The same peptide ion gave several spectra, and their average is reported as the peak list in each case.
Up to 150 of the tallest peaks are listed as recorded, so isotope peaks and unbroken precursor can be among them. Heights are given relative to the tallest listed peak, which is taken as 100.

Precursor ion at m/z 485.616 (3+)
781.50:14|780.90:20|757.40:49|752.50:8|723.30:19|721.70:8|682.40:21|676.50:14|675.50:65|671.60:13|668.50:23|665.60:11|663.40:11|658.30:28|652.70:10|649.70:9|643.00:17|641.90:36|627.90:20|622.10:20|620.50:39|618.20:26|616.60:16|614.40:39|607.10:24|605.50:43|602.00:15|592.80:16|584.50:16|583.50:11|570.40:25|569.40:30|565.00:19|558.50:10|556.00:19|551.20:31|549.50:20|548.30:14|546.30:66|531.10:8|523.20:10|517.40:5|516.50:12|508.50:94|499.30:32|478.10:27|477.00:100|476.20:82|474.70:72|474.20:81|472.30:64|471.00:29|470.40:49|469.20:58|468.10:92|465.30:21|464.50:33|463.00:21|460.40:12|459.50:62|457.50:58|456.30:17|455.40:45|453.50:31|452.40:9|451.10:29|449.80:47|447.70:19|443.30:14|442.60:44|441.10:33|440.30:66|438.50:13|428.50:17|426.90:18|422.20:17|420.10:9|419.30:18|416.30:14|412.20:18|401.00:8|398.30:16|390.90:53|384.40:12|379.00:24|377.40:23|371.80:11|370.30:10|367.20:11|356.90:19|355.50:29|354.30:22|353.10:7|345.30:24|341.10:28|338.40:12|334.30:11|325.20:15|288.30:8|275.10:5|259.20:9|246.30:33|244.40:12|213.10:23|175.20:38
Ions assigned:
175.20	y_1 +R
246.30	y_2 +A
345.30	y_3 +V
459.50	y_4 +N
546.30	y_5 +S
675.50	y_6 +E
416.30	y_8(2+) +GV
508.50	y_10(2+) +PS
565.00	y_11(2+) +L
614.40	y_12(2+) +V
440.30	b_4
390.90	b_8(2+)
455.40	b_9(2+) +E
605.50	b_12(2+) +SNV
556.00	b_11(2+) or y_11-18(2+)
460.40	y_4 isotope
676.50	y_6 isotope
Top hit: VKVLPSGVESNVAR
Estimated probability: 0.99
Modified residues: none
Molecular formula: C63H111N19O20
Theoretical neutral mass: 1453.8253 Da
Share of listed intensity explained: 25%
From protein: Sulfate adenylyltransferase subunit 1 (cysN, P23845)
Location: 278-291
Protein's organism: Escherichia coli

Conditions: The sample analysed here came from Escherichia coli. The fragments were produced by CID. Expect fragment mass errors of up to 0.5 m/z.